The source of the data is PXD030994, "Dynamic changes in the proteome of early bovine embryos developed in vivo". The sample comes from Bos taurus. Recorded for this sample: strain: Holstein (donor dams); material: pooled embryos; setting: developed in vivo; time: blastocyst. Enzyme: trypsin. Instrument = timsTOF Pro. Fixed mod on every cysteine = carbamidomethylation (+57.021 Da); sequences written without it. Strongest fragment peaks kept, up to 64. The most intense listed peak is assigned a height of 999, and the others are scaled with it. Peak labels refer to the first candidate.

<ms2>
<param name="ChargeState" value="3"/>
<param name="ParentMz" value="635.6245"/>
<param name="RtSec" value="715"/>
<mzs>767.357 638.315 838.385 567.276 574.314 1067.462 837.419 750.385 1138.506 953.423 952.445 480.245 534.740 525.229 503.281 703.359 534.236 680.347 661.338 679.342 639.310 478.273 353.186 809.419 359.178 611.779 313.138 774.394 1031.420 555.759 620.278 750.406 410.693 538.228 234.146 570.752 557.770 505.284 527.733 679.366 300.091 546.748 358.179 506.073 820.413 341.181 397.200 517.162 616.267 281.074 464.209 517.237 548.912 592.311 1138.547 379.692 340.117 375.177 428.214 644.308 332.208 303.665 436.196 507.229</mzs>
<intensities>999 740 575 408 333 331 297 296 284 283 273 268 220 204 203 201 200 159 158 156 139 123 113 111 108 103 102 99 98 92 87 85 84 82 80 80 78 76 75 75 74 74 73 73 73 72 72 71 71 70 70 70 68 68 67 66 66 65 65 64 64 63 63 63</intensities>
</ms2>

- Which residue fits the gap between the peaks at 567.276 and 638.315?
  A difference of 71.039 is observed; it matches alanine (A), residue mass 71.037.

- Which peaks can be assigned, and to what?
  234.146 → y2
480.245 → y4
567.276 → y5
638.315 → y6
767.357 → y7
838.385 → y8
953.423 → y9
478.273 → b4
592.311 → b5
679.342 → b6
750.385 → b7
837.419 → b8
952.445 → b9
1067.462 → b10
534.236 → b10^2+
1138.506 → b11
503.281 → y5-64
703.359 → y7-64
375.177 → y7-18^2+
774.394 → y8-64
410.693 → y8-18^2+
332.208 → b3-18
574.314 → b5-18
661.338 → b6-18
525.229 → b10-18^2+
809.419 → a8
534.740 → b10^2+ isotope

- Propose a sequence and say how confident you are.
  LVHQNSASDDAEASM[Oxidation]VSK
Match probability: 99%

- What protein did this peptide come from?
  Cullin-1 (LOC112446327, A0AAA9TP30), residues 465 to 482.

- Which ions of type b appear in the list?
  b4, b5, b6, b7, b8, b9, b10 and b11.